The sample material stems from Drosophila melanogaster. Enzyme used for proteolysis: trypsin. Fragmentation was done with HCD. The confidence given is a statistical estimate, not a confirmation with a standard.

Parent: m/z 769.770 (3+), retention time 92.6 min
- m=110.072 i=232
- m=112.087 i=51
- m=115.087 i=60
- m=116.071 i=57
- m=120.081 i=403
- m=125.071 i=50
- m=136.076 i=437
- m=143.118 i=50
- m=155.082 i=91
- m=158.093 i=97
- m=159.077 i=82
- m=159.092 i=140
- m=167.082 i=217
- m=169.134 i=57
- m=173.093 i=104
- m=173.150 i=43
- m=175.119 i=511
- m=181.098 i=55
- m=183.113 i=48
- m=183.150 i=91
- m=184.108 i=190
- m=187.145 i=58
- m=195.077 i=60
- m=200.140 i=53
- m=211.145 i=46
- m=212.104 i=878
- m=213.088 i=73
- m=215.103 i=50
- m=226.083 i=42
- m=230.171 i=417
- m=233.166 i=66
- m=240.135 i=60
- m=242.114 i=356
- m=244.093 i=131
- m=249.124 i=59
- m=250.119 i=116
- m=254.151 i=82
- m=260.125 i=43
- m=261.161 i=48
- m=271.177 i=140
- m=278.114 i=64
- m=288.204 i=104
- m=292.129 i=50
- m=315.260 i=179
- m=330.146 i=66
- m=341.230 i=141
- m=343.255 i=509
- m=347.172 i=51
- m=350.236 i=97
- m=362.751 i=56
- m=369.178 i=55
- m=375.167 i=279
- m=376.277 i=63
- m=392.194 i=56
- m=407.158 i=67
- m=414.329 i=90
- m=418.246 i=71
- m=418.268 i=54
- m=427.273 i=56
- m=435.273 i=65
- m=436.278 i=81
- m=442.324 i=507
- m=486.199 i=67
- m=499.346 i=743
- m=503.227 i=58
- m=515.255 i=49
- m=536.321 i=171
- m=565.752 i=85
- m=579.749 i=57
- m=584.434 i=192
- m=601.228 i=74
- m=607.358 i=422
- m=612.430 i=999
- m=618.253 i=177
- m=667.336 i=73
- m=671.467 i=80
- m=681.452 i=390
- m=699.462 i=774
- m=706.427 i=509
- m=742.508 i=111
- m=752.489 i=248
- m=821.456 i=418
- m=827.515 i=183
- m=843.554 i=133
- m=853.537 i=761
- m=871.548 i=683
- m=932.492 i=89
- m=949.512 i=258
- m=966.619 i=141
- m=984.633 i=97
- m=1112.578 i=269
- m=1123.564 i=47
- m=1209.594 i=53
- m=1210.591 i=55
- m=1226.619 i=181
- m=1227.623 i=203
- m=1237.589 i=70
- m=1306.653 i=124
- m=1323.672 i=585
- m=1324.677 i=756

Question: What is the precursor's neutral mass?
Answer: First m/z − 1.00728, then × 3: 2306.288 Da.

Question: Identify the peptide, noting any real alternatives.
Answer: [+229.1629]-LVGLSATLPNYQDVATFLR (prob. 99%)

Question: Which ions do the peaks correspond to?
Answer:
612.430: b4
212.104: internal-PN
699.462: b5
853.537: b7-H2O
1324.677: y11 iso1
499.346: b3
871.548: b7
1323.672: y11
175.119: y1
343.255: b1
706.427: y6
442.324: b2
136.076: imm(Y)
607.358: y5
821.456: y7
230.171: whole tag
120.081: imm(F)
681.452: b5-H2O
242.114: internal-SAT-H2O
375.167: internal-PNY
1112.578: y9
949.512: y8
752.489: b6-H2O
1227.623: y10 iso1
584.434: a4
184.108: internal-PN-CO
1226.619: y10
315.260: a1
618.253: internal-PNYQD
536.321: y4
966.619: b8-H2O
271.177: y2-NH3
843.554: a7
244.093: internal-QD
1306.653: y11-NH3
250.119: internal-NY-CO
173.093: internal-AT
288.204: y2
158.093: y1-NH3
984.633: b8
155.082: internal-AT-H2O
183.150: internal-LP-CO
414.329: a2
932.492: y8-NH3
159.077: internal-SA
671.467: a5
418.246: y3-NH3
407.158: internal-YQD
233.166: internal-FL-CO
435.273: y3
278.114: internal-NY
249.124: internal-TF
503.227: internal-PNYQ
1210.591: y10-NH3 iso1
1209.594: y10-NH3
112.087: imm(R-NH3)
215.103: internal-DV
292.129: internal-YQ
261.161: internal-FL
211.145: internal-LP
260.125: internal-SAT

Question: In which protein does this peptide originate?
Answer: U5 small nuclear ribonucleoprotein 200 kDa helicase (Brr2, Q9VUV9), residues 648 to 666.

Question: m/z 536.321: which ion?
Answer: m/z: 536.321 | Ion: y4 | Description: the last 4 residues (TFLR), charge 1+

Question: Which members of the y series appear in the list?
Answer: y1, y2, y3, y4, y5, y6, y7, y8, y9, y10 and y11.

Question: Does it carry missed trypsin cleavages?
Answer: None present.